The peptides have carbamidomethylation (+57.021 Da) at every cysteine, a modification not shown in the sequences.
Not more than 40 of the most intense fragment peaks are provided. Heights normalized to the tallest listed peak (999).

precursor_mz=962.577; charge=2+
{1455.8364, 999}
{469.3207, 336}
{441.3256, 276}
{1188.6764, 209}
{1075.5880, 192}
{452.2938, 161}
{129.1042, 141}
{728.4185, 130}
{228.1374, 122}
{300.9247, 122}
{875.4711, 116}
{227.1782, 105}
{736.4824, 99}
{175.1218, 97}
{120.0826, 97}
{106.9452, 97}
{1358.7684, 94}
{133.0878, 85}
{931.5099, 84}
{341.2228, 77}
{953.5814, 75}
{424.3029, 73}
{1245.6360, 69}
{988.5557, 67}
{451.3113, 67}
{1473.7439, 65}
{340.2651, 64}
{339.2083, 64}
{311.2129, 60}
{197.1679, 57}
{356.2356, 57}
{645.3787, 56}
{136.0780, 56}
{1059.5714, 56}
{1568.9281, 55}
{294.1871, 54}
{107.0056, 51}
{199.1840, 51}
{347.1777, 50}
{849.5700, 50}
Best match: KLNLPGILSITEASQIAR (confidence 0.99)
PTMs: none; Elemental formula: C85H150N24O26; Explained intensity: 68%; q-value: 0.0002; Neutral mass: 1923.139 Da
Peaks accounted for:
mz,ion
175.1218,y1
228.1374,int. LN
339.2083,b3-NH3
341.2228,int. LNL
356.2356,b3
441.3256,a4
451.3113,b4-H2O
452.2938,b4-NH3
469.3207,b4
645.3787,y6
728.4185,y14++
736.4824,b7
849.5700,b8
875.4711,y8
953.5814,precursor-H2O++
988.5557,y9
1075.5880,y10
1188.6764,y11
1455.8364,y14
1568.9281,y15
Looks chimeric with: ILLIDIDAQGNATSGLGVR [z=2] - b2 227.1782, b3 340.2651, y10 931.5099, y11 1059.5714, y13 1245.6360, y15 1473.7439

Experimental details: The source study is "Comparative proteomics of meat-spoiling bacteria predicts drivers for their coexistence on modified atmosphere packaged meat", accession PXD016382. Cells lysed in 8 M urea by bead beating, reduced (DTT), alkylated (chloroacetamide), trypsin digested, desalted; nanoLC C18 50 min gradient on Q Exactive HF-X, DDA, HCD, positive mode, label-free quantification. Experimental condition: material: bacterial cells; medium: meat simulation medium; time: exponential growth phase. Cleavage enzyme: trypsin. The peptide ions were fragmented by HCD; the mass spectrometer was Q Exactive HF-X.